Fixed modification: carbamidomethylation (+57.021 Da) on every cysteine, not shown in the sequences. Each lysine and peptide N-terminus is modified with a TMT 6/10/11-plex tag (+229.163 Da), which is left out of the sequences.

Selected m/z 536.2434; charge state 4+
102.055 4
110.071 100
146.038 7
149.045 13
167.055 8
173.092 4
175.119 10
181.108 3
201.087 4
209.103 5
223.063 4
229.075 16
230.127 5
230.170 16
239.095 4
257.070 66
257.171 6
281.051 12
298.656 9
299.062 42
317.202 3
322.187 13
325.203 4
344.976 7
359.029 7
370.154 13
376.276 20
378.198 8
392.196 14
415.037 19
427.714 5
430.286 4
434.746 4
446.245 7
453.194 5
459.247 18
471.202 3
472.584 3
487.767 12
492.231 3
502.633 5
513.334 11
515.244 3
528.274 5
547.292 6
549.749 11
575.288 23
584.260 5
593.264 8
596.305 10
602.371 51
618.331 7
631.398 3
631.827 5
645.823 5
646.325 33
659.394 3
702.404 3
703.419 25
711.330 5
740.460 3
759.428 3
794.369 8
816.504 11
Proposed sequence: SEEAHAEDSVM(ox)DHHFR (99%)
PTMs: oxidation on M11; Molecular formula: C86[13C]4H133N26[15N]O32S; Monoisotopic mass: 2140.9435 Da; Share of listed intensity explained: 42%; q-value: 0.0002; Neutral mass: 2140.944 Da
Matched peaks:
102.055 4 imm E
110.071 100 imm H
146.038 7 ?
149.045 13 ?
167.055 8 ?
173.092 4 ?
175.119 10 y1+
181.108 3 ?
201.087 4 ?
209.103 5 ?
223.063 4 ?
229.075 16 ?
230.127 5 y3++
230.170 16 cleaved tag
239.095 4 ?
257.070 66 ?
257.171 6 ?
281.051 12 ?
298.656 9 y4++
299.062 42 ?
317.202 3 b1+
322.187 13 y2+
325.203 4 ?
344.976 7 ?
359.029 7 ?
370.154 13 ?
376.276 20 ?
378.198 8 ?
392.196 14 b5++
415.037 19 ?
427.714 5 b6++
430.286 4 ?
434.746 4 ?
446.245 7 b2+
453.194 5 ?
459.247 18 y3+
471.202 3 ?
472.584 3 ?
487.767 12 ?
492.231 3 b7++
502.633 5 ?
513.334 11 ?
515.244 3 ?
528.274 5 ?
547.292 6 a3+
549.749 11 b8++
575.288 23 b3+
584.260 5 b9-H2O++
593.264 8 b9++
596.305 10 y4+
602.371 51 ?
618.331 7 a4+
631.398 3 ?
631.827 5 ?
645.823 5 ?
646.325 33 b4+
659.394 3 ?
702.404 3 ?
703.419 25 ?
711.330 5 y5+
740.460 3 ?
759.428 3 ?
794.369 8 y6-CH4SO+
816.504 11 ?

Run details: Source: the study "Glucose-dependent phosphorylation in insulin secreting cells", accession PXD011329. The sample was taken from Rattus norvegicus. Conditions of this sample: strain: INS-1E; material: cell lysate; medium: Krebs-Ringer bicarbonate HEPES buffer; extract: TiO2 phosphopeptide-enriched; multiplexed conditions: high glucose 16.7 mM and low glucose 2.5 mM at 5, 30 and 60 min. Proteolytic enzyme: trypsin. Recorded on LTQ Orbitrap Elite.